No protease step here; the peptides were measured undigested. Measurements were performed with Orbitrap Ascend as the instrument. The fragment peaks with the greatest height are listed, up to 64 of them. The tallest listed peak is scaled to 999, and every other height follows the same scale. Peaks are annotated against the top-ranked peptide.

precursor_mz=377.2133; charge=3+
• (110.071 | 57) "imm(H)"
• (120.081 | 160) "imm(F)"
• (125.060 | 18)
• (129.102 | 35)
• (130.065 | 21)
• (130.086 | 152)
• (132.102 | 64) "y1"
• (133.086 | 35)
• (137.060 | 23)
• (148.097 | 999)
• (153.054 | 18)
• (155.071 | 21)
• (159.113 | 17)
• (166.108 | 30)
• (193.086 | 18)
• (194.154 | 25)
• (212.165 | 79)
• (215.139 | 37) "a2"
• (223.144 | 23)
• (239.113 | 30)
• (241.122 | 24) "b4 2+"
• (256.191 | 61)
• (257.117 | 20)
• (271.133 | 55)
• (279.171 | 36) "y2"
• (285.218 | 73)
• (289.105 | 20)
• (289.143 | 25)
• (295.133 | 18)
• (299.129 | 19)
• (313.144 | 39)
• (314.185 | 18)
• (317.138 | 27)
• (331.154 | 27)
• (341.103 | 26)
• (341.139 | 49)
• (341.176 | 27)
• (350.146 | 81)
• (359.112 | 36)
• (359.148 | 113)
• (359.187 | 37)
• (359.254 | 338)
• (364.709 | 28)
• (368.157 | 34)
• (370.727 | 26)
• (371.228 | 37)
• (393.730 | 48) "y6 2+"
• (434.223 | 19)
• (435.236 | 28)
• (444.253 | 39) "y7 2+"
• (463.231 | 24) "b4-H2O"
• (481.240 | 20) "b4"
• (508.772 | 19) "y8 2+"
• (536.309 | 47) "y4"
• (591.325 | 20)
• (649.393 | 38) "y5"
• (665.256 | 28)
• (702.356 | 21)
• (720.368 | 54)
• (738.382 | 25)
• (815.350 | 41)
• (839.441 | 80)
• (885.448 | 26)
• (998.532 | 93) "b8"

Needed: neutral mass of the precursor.
From (m/z − 1.00728) × 3 we get 1128.618 Da.

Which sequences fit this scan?
IETHLKEFL (confidence 0.99)

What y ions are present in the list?
y1, y2, y4, y5, y6, y7 and y8.

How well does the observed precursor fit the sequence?
The error is +0.1 ppm relative to the theoretical m/z of 377.2132.

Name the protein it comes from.
Nck-associated protein 1-like (NCKAP1L, P55160), residues 1052 to 1060.

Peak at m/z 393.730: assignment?
Ion: y6 2+. m/z: 393.730. Corresponds to the last 6 residues (HLKEFL), charge 2+.